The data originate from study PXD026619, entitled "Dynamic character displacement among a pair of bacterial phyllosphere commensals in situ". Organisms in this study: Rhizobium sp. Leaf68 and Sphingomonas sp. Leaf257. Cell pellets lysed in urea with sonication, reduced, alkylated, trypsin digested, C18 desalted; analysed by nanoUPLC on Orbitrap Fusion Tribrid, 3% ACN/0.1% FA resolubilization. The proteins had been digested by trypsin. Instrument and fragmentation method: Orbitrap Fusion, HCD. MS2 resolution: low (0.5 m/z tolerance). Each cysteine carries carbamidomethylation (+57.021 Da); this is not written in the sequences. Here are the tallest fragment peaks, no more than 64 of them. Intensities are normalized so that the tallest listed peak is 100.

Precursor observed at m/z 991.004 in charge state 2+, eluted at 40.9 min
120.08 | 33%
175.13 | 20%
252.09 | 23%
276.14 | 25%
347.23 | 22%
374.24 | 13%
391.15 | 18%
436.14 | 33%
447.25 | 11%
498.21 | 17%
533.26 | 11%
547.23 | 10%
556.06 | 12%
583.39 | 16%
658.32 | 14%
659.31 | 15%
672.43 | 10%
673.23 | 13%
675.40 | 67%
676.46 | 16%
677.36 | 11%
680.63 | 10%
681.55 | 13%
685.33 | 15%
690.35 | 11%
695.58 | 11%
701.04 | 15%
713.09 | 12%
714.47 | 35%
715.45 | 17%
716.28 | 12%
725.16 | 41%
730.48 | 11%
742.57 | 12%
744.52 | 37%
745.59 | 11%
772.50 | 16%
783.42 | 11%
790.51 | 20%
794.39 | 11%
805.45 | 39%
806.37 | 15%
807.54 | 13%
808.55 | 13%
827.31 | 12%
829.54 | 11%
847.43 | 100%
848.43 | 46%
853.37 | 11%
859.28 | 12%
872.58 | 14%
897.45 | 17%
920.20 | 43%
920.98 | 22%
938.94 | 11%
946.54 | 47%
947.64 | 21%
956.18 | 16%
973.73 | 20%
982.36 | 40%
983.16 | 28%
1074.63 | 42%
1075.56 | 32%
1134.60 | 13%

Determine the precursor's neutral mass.
1979.993 Da [(m/z − 1.00728) × 2].

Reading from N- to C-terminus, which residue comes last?
R = arginine.

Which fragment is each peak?
- y1+, 175.13
- y3+, 347.23
- y5+, 547.23
- y6+, 675.40
- y7+, 790.51
- y8+, 847.43
- y9+, 946.54
- y10+, 1074.63
- y13++, 681.55
- y14++, 725.16
- y17++, 920.20
- b5+, 533.26
- b11+, 1134.60
- b7-NH3+, 690.35
- precursor-H2O++, 982.36
- F immonium, 120.08
- y6+ isotope, 676.46
- y8+ isotope, 848.43
- y9+ isotope, 947.64
- y10+ isotope, 1075.56

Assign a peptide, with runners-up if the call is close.
AAFQDSSTVKVGDQTVTAR
Posterior probability: 99%